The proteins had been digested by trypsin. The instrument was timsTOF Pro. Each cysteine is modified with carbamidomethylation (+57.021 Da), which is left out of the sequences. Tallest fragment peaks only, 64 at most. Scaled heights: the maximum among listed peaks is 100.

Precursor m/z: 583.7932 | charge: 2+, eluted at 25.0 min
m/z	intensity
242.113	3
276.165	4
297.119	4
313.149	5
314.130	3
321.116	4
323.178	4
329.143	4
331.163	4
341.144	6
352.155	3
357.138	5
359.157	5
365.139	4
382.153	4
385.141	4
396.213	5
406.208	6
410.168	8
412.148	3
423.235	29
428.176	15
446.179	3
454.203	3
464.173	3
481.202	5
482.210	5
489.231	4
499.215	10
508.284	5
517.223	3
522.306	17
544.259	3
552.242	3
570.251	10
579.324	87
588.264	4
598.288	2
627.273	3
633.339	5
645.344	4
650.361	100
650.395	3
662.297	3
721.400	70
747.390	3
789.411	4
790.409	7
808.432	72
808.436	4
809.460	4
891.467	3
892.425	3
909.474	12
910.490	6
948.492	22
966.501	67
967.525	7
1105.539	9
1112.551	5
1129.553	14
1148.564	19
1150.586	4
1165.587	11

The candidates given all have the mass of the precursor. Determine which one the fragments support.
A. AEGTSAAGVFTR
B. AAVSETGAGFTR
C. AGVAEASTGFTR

The peptide is AEGTSAAGVFTR (A).

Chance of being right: 99%
Explained peaks: 276.165 [y2] | 423.235 [y3] | 522.306 [y4] | 579.324 [y5] | 650.361 [y6] | 721.400 [y7] | 808.432 [y8] | 909.474 [y9] | 966.501 [y10] | 359.157 [b4] | 517.223 [b6] | 588.264 [b7] | 406.208 [y3-NH3] | 633.339 [y6-NH3] | 891.467 [y9-H2O] | 948.492 [y10-H2O] | 341.144 [b4-H2O] | 428.176 [b5-H2O] | 499.215 [b6-H2O] | 570.251 [b7-H2O] | 627.273 [b8-H2O] | 331.163 [a4] | 489.231 [a6]